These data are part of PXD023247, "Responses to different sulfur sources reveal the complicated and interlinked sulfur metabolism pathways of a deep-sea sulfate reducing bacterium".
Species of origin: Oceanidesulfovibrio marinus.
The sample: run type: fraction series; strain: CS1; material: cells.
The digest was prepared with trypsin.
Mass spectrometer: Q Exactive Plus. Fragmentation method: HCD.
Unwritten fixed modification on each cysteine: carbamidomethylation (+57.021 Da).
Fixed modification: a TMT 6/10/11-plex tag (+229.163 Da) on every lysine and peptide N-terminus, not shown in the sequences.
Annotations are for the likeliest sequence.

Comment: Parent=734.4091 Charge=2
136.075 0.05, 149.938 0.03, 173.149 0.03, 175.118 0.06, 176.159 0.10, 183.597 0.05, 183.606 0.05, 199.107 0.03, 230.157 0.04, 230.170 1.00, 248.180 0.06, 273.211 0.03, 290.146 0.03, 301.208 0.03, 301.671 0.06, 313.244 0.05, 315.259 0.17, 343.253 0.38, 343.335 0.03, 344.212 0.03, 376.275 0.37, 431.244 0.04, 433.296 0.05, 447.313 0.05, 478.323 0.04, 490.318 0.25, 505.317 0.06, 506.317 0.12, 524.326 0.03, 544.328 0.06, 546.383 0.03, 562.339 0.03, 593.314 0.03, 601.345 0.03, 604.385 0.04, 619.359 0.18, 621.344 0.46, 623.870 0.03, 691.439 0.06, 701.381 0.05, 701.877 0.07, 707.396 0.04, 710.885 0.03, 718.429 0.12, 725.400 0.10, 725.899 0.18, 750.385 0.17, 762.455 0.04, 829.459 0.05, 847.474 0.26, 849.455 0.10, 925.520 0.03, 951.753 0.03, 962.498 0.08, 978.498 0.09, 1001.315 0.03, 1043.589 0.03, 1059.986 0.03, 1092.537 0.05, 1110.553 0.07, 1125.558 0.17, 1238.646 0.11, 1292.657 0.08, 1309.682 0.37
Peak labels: 376.275 y1, 490.318 y2, 619.359 y3, 718.429 y4, 847.474 y5, 962.498 y6, 1125.558 y7, 343.253 b1, 506.317 b2, 621.344 b3, 750.385 b4, 849.455 b5, 978.498 b6, 1092.537 b7, 601.345 y3-H2O, 829.459 y5-H2O, 315.259 a1, 478.323 a2, 725.400 precursor-H2O^2, 725.899 precursor-NH3^2, 136.075 immonium Y, 230.170 intact tag
Candidate: LYDEVENK (99%)
Modified residues: only the fixed ones | Elemental formula: C60[13C]8H108N12[15N]2O21 | Theoretical neutral mass: 1466.8023 Da | Error: +0.9 ppm | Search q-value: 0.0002 | Observed mass: 1466.804 Da
Apparently also in the isolation window: NSLYSEVAK, charge 2, m/z 734.93; its peaks: 431.244 b2, 447.313 y2, 544.328 b3, 546.383 y3, 707.396 b4, 762.455 y5, 925.520 y6